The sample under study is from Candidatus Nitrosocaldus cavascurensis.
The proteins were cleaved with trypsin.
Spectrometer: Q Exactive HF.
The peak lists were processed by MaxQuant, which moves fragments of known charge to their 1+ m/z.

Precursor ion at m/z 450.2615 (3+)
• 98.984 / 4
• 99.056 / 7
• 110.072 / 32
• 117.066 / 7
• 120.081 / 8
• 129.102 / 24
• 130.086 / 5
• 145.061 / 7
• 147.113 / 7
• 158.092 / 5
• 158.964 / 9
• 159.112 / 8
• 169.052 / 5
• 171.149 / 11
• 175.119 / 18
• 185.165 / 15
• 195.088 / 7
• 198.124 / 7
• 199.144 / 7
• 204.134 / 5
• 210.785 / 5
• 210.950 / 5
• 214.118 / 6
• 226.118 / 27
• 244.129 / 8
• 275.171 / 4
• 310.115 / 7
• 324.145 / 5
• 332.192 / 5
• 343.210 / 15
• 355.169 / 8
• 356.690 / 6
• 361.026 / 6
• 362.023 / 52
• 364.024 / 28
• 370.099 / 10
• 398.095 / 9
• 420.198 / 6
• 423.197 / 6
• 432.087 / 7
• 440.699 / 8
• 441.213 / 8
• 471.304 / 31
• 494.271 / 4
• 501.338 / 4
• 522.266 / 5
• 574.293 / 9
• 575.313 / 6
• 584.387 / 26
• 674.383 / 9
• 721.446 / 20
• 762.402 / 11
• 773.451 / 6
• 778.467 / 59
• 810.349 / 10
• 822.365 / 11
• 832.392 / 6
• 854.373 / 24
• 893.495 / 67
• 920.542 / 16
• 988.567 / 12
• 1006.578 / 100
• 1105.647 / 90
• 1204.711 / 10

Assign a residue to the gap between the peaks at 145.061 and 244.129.
Here the gap is 99.068, a match for valine (V) with its residue mass of 99.068.

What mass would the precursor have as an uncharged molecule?
Result 1347.763 Da; calc: (m/z − 1.00728) × 3.

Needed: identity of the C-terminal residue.
That is arginine (R).

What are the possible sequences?
1) GSVVIDGHIKPAR: 99%

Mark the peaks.
175.119	y1
343.210	y3
471.304	y4
584.387	y5
721.446	y6
778.467	y7
893.495	y8
1105.647	y10
1204.711	y11
145.061	b2
244.129	b3
158.092	y1-17
226.118	b3-18
117.066	a2
171.149	int VV-28
195.088	int GH
199.144	int VV
310.115	int DGH
423.197	int IDGH
110.072	imm(H)